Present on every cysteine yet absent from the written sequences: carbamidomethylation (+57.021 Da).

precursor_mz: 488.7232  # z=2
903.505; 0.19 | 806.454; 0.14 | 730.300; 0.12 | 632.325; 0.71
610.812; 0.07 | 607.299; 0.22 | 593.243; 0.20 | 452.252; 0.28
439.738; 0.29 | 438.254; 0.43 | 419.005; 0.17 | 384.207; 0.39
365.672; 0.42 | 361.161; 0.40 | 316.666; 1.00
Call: FVHGPS[+79.9663]PR
Match confidence: 99%
Calculated monoisotopic mass: 975.4328 Da | Intensity explained: 67% | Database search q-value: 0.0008 | Protein match: Zinc finger CCCH domain-containing protein 13 (ZC3H13, Q5T200) | Protein's organism: Homo sapiens | Measured neutral mass: 975.432 Da | Stretches of unproven order: F1-V2, G4-R8
What each peak is:
ion	m/z
y5	593.243
y6	730.300
b3	384.207
y4-H3PO4	438.254
y6-H3PO4	632.325
y6-H3PO4++	316.666
b6-H3PO4	607.299
prec-H3PO4++	439.738

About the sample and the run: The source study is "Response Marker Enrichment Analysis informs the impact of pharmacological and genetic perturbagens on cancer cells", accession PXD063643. Taxonomy: Homo sapiens. The sample: strain: P31/FUJ; material: acute myeloid leukaemia cell line cells; health: acute myeloid leukaemia; treatment: cytarabine; dose: 2 µM; time: 6 h; extract: phosphopeptide enrichment (TiO2). Enzyme: trypsin. Spectrometer: Q Exactive.